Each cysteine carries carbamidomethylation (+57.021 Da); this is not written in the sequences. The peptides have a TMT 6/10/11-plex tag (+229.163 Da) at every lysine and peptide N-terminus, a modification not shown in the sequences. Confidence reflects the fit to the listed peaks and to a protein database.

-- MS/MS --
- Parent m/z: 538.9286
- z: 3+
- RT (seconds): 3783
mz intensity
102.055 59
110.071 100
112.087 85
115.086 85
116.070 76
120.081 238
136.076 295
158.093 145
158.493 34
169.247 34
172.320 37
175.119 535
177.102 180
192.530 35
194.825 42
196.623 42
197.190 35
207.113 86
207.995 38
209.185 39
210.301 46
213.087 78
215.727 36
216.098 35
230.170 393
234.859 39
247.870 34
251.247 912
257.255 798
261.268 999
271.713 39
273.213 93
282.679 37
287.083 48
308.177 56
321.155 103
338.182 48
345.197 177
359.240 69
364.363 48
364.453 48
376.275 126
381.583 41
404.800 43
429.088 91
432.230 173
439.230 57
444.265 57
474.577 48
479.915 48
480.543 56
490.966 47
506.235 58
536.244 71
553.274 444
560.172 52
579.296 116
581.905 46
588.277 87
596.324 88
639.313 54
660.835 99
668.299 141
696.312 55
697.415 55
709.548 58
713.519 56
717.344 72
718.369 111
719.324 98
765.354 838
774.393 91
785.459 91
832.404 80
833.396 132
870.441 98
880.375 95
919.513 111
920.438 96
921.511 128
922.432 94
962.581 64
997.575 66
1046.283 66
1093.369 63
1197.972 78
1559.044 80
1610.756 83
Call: DSFRDPDNTYR
ID confidence: 99%
Runners-up: none
Chemical formula: C66[13C]4H104N19[15N]O24; Error: +0.2 ppm; Share of listed intensity explained: 38%; Bond coverage: 10 of 10; Organism: Mytilus galloprovincialis; Measured neutral mass: 1613.764 Da; Stretches of unproven order: none
Interpreted peaks:
y1: 175.119
y2: 338.182
y3: 439.230
y4: 553.274
y5: 668.299
y6: 765.354
y7: 880.375
b1: 345.197
b2: 432.230
b3: 579.296
y1-NH3: 158.093
y2-NH3: 321.155
y4-NH3: 536.244
b4-NH3: 718.369
b5-NH3: 833.396
SFRD internal: 506.235
Imm-R-NH3: 112.087
Imm-F: 120.081
Imm-Y: 136.076
intact tag: 230.170

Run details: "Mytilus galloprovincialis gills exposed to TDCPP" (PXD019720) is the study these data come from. The material is from Mytilus galloprovincialis. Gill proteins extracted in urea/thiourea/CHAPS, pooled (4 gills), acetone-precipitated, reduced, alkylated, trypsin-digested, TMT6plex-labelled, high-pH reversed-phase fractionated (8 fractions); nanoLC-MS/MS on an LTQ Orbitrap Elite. The sample: run type: fraction series; material: gills; mixed conditions: control, solvent control (acetone) and TDCPP 10 µg/L at 7 and 28 days; extract: high pH reversed-phase peptide fraction; fraction: fraction 1. The digest was prepared with trypsin. The instrument was LTQ Orbitrap Elite.